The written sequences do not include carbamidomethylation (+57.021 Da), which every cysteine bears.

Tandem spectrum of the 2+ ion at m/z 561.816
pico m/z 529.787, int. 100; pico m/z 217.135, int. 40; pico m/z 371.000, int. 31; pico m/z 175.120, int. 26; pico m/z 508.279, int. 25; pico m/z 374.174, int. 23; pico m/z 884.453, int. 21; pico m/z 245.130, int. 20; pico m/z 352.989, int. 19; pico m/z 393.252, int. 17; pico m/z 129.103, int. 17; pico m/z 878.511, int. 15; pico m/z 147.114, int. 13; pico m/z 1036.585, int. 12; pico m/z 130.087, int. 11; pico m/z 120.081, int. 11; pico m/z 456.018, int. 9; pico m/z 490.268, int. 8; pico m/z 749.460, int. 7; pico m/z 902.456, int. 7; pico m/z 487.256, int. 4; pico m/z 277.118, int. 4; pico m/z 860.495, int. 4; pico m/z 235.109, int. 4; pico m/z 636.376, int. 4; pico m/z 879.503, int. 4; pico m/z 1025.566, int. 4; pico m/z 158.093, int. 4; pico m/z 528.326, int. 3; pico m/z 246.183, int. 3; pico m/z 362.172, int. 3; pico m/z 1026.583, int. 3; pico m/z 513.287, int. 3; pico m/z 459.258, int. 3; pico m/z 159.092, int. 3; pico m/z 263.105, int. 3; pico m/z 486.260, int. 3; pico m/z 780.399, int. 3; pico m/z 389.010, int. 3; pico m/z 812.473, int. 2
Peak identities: y1 +K (147.114), y2 +V (246.183), y3 +F (393.252), y4 +N[+0.9840] (508.279), y5 +K (636.376), y6 +I (749.460), y7 +E (878.511), y8 +F (1025.566), y8²⁺ (513.287), b2 +PF (245.130), b3 +E (374.174), b4 +I (487.256), y1-H2O (129.103), y1-NH3 (130.087), y4-H2O (490.268), y7-H2O (860.495), a2 (217.135), internal-N[+0.9840]F-CO (235.109), internal-N[+0.9840]F (263.105), internal-FE (277.118), internal-N[+0.9840]FV (362.172), internal-EIKN[+0.9840] (486.260), imm F (120.081)
First choice: PFEIKN[+0.9840]FVK
Conf.: confident, 99%
Lower-ranked matches: none close
Modifications: deamidation on N6
Formula: C55H83N11O14
Monoisotopic mass: 1121.6121 Da
Source protein: Aspartate--tRNA ligase, mitochondrial (DARS2, Q6PI48)
Location: 156-164
Taxon: Homo sapiens
Stretches of unproven order: none

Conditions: Sample from Homo sapiens. Ions fragmented via HCD.